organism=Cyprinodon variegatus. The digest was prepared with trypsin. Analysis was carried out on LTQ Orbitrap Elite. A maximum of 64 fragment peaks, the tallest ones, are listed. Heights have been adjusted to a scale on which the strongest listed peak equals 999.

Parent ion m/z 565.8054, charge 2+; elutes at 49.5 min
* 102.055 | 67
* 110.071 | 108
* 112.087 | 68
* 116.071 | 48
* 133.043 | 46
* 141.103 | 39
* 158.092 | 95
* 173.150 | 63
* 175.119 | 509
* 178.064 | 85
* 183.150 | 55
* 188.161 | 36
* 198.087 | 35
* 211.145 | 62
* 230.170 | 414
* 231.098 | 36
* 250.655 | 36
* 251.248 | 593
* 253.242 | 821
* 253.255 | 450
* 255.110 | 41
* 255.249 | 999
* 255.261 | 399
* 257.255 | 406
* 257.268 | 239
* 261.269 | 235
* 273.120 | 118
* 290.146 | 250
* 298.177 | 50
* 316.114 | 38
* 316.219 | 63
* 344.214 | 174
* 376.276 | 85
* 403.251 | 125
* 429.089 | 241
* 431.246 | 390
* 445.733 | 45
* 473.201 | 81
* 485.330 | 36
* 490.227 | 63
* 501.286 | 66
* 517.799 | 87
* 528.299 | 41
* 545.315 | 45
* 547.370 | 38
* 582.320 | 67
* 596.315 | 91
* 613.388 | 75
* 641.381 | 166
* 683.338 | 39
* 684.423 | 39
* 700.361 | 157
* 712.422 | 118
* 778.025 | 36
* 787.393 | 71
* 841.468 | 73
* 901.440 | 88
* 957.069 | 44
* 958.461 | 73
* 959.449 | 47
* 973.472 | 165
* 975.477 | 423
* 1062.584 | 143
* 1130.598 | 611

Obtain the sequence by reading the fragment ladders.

Precursor: m/z 565.8054; charge: 2+; neutral mass: 1129.596 Da.

From a start of water plus a proton (19.018), the y ions read from the C-terminal end:
y1 175.119: +156.101 = R
y2 290.146: +115.027 = D
y4 490.227: +200.081 = a gap, perhaps A + E
y6 700.361: +210.134 = a gap, perhaps L/I + P
y7 787.393: +87.032 = S
The gap from the last y ion to the whole peptide (MH+) is 343.21, which corresponds to N with the terminal +229.16

We read the b series from the N-terminus, starting from a proton (1.007):
b1 344.214: +343.207 = N with the terminal +229.16
b2 431.246: +87.032 = S
b3 528.299: +97.053 = P
b4 641.381: +113.082 = L/I
b5 712.422: +71.041 = A
b6 841.468: +129.046 = E
Last b -> MH+ - H2O (whole peptide): 271.12 = a gap, perhaps D + R

The matching sequence is [TMT6plex]-NSPIAEDR, which has a calculated mass of 1129.593 Da. Note that the steps do not separate L from I.

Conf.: very high
Marked peaks: y1 (175.119) | y2 (290.146) | y4 (490.227) | y6 (700.361) | y7 (787.393) | b1 (344.214) | b2 (431.246) | b3 (528.299) | b4 (641.381) | b5 (712.422) | b6 (841.468) | y1-NH3 (158.092) | y2-NH3 (273.120) | y4-NH3 (473.201) | y6-NH3 (683.338) | a1 (316.219) | a2 (403.251) | a4 (613.388) | a5 (684.423) | precursor (1130.598) | SPI internal (298.177) | AED internal (316.114) | imm. E (102.055) | imm. R-NH3 (112.087) | whole tag (230.170)